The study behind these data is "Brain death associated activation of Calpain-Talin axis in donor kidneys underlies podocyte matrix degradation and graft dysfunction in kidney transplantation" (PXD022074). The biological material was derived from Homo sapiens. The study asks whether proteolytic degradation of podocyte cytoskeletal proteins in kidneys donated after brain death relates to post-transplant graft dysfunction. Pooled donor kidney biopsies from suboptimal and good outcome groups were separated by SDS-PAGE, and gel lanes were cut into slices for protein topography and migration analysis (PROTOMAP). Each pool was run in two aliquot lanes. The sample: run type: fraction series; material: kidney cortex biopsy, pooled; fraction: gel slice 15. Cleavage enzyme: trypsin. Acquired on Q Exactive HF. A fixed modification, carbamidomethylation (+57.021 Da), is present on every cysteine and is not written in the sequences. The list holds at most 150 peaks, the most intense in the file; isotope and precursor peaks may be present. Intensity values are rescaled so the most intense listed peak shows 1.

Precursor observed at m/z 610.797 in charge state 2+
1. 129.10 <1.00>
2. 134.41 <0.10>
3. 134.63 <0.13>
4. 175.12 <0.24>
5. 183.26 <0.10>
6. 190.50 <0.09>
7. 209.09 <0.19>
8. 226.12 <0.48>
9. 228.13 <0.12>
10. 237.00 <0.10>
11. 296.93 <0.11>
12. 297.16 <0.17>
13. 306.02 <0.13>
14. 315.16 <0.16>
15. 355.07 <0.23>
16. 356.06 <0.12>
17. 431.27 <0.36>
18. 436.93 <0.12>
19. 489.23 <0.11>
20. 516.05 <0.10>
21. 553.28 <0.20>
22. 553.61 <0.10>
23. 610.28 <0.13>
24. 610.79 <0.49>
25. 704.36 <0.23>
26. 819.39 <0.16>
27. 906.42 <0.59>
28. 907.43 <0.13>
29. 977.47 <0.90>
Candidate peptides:
#1 DKASDASDKQR: 0.99
PTMs: none | Chemical formula: C47H81N17O21 | Calculated monoisotopic mass: 1219.5793 Da | Intensity explained: 60% | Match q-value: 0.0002 | Protein: Disks large-associated protein 4 (DLGAP4, Q9Y2H0) | Location: 943-953 | Species: Homo sapiens
Fragment assignments:
y9: 977.47
y8: 906.42
precursor 2+: 610.79
b2-H2O: 226.12
y3: 431.27
y1: 175.12
y6: 704.36
y10 2+: 553.28
b3-H2O: 297.16
y7: 819.39
b3: 315.16
y8 isotope: 907.43
y9 2+: 489.23